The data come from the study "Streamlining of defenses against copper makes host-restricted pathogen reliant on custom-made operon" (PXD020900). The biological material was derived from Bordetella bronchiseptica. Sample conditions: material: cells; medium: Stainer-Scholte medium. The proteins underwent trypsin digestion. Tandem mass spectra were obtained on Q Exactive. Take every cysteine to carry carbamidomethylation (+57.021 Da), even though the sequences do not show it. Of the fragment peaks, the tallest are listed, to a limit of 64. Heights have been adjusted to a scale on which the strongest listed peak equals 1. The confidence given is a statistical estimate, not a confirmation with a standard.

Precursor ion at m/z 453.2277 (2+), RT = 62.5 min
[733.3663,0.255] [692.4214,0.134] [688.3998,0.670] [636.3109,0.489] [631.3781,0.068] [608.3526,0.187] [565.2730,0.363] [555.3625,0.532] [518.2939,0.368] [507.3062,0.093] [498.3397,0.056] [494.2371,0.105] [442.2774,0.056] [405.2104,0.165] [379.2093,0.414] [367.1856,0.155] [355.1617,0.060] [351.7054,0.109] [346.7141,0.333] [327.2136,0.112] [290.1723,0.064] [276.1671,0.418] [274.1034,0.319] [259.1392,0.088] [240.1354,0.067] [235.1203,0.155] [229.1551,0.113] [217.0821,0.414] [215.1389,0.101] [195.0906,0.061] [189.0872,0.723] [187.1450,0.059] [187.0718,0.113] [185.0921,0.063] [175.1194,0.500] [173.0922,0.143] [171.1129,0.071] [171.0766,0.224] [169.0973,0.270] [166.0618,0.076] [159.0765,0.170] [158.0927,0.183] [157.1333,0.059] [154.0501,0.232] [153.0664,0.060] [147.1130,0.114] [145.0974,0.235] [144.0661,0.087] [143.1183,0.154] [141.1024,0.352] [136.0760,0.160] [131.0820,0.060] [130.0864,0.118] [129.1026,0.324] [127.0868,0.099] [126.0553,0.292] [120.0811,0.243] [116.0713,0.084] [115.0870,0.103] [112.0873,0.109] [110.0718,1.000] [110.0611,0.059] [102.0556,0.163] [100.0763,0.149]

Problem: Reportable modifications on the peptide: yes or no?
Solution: No, there is none to report.

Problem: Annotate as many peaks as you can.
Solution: y1 (175.1194) | y3 (379.2093) | y4 (494.2371) | y5 (565.2730) | y6 (636.3109) | y7 (733.3663) | y7 2+ (367.1856) | b2 (173.0922) | y1-NH3 (158.0927) | a2 (145.0974) | internal PAA (240.1354) | internal PAAD (355.1617) | imm(R-NH3) (112.0873) | imm(F) (120.0811)

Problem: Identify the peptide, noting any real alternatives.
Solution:
- ATPAADFGR, 99%
Probable co-eluting peptide: SEGLIETR, charge 2, m/z 452.74; its peaks: b2 (217.0821) | b3 (274.1034) | y2 (276.1671) | y3 (405.2104) | y4 (518.2939) | y5 (631.3781) | y6 (688.3998)